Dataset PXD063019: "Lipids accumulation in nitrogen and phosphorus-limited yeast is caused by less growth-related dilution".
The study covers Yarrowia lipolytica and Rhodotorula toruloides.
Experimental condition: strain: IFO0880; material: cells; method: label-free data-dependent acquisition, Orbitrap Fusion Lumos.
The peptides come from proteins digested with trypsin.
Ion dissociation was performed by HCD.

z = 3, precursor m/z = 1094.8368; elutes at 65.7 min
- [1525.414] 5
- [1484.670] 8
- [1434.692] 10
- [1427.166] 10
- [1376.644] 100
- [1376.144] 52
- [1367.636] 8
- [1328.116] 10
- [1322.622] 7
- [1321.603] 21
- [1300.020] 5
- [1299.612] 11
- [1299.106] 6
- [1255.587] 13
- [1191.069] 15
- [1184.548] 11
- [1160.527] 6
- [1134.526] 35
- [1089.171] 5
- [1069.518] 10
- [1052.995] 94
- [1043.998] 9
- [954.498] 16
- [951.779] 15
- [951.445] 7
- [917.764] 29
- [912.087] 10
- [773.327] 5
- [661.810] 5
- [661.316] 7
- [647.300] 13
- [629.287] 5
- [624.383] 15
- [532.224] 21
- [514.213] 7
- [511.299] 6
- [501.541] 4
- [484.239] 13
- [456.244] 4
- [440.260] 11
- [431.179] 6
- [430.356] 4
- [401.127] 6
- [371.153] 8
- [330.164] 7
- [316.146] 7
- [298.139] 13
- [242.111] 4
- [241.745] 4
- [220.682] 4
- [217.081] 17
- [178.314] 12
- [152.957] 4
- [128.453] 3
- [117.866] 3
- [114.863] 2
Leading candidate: DSIDTPGSELYPNDSASVIHDDGASDLAPAPR, almost certain, 99%
Modified residues: none; Elemental formula: C138H212N38O55; Calculated mass: 3281.4960 Da; Mass error: -2.3 ppm; Share of listed intensity explained: 77%; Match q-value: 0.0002; Precursor neutral mass: 3281.489 Da; Order taken from the database: D1-I3, P6-G7, P12-V18, G23-D26, P29-R32
Fragment assignments:
m/z 440.260: y4
m/z 511.299: y5 +A
m/z 624.383: y6 +L
m/z 954.498: y10
m/z 1069.518: y11 +D
m/z 1184.548: y12 +D
m/z 1321.603: y13 +H
m/z 661.316: y13^2+
m/z 1434.692: y14 +I
m/z 1052.995: y21^2+
m/z 1134.526: y22^2+ +Y
m/z 1191.069: y23^2+ +L
m/z 1255.587: y24^2+ +E
m/z 1299.106: y25^2+ +S
m/z 1376.144: y27^2+ +PG
m/z 316.146: b3 +DSI
m/z 431.179: b4 +D
m/z 532.224: b5 +T
m/z 773.327: b8 +PGS
m/z 1043.998: y21-H2O^2+
m/z 1367.636: y27-NH3^2+
m/z 298.139: b3-H2O
m/z 514.213: b5-H2O
m/z 1089.171: precursor-NH3^3+
m/z 217.081: DT internal
m/z 242.111: PGS internal
m/z 330.164: IDT internal
m/z 371.153: DTPG internal
m/z 484.239: PGSEL internal
m/z 647.300: PGSELY internal
m/z 1299.612: y25^2+ M+1
m/z 1376.644: y27^2+ M+1